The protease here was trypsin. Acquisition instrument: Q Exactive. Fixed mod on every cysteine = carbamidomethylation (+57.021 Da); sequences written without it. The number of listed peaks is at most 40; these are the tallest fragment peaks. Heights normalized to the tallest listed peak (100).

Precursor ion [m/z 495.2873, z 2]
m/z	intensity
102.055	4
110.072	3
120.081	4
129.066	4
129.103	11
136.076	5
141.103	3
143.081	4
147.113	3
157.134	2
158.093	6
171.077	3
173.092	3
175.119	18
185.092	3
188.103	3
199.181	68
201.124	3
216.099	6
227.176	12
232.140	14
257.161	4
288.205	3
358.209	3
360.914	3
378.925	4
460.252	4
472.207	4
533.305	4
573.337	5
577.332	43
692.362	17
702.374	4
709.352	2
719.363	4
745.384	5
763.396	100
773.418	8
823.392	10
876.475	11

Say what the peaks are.
763.396 (y7), 199.181 (a2), 577.332 (y5), 175.119 (y1), 692.362 (y6), 227.176 (b2), 876.475 (y8), 158.093 (y1-17), 745.384 (y7-18), 257.161 (y2-17), 201.124 (int. TV), 358.209 (y3-17)

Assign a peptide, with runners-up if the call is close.
LIADTTTVR
Confidence in the match: 0.99
Competing matches: none in contention

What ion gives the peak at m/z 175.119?
Ion: y1. m/z: 175.119. Corresponds to the last residue (R), charge 1+.